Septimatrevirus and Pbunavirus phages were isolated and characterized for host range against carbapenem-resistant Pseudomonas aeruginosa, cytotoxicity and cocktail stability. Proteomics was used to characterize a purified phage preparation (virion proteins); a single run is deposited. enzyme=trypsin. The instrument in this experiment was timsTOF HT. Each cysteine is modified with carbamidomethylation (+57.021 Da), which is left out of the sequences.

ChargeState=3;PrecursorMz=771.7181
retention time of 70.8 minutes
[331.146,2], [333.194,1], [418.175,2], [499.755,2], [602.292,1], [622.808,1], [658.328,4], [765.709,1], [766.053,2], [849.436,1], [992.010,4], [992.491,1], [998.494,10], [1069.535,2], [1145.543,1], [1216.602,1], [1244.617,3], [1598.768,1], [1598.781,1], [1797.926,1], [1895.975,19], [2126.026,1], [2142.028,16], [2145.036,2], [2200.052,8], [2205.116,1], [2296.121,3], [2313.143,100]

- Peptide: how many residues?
  It contains 21 residues.

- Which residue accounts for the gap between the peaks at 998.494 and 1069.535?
  A difference of 71.041 is observed; it matches alanine (A), residue mass 71.037.

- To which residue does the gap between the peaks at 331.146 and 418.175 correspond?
  The peaks are 87.029 apart, matching serine (S) with residue mass 87.032.

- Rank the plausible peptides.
  LGCSPTFRPEVAPADLGPDWK (prob. 99%)

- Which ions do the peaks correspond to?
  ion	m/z
b(3)	331.146
y(2)	333.194
b(4)	418.175
y(9)^2+	499.755
y(5)	602.292
b(11)^2+	622.808
b(12)^2+	658.328
parent-H2O^3+	765.709
parent-NH3^3+	766.053
y(15)^2+	849.436
y(18)^2+	992.010
y(9)	998.494
y(10)	1069.535
b(10)	1145.543
b(11)	1244.617
b(15)	1598.768
y(17)	1895.975
y(19)-NH3	2126.026
y(20)	2200.052
parent	2313.143

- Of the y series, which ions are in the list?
  y2, y5, y9, y10, y15, y17, y18 and y20.

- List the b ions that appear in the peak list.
  b3, b4, b10, b11, b12 and b15.

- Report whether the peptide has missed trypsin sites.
  Missed cleavages: none.

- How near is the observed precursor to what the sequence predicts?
  theoretical_mz=771.7159; error=+2.8 ppm.